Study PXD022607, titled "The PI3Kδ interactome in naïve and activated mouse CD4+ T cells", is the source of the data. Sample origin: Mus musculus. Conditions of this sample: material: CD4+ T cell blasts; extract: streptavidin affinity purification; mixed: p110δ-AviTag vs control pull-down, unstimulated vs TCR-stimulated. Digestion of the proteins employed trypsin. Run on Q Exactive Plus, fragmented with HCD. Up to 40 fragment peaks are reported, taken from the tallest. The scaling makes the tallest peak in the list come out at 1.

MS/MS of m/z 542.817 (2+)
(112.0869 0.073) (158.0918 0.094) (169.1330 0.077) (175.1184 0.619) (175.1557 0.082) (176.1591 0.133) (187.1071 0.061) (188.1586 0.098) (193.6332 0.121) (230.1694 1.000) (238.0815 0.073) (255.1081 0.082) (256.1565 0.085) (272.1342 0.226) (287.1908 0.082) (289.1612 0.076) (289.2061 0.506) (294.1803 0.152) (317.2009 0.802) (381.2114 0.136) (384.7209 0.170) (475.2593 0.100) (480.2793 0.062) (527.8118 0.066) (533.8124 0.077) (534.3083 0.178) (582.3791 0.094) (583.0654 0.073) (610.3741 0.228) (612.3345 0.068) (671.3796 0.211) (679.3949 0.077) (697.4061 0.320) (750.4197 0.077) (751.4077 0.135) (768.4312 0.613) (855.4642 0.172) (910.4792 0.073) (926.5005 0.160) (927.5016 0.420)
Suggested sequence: [TMT6plex]-SPPVSVNR
Estimated confidence: 99%
Other possibilities: none
Bond coverage: 6 of 7; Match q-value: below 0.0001; Protein's organism: Mus musculus; Order not fixed by the main ion series: P3-V4
Peak labels: 175.1184 y1, 289.1612 y2, 475.2593 y4, 671.3796 y6, 768.4312 y7, 384.7209 y7++, 317.2009 b1, 610.3741 b4, 697.4061 b5, 158.0918 y1-NH3, 272.1342 y2-NH3, 750.4197 y7-H2O, 751.4077 y7-NH3, 679.3949 b5-H2O, 289.2061 a1, 582.3791 a4, 533.8124 precursor-H2O++, 534.3083 precursor-NH3++, 187.1071 internal VS, 294.1803 internal PPV, 381.2114 internal PPVS, 480.2793 internal PPVSV, 112.0869 R-NH3 immonium, 230.1694 tag ion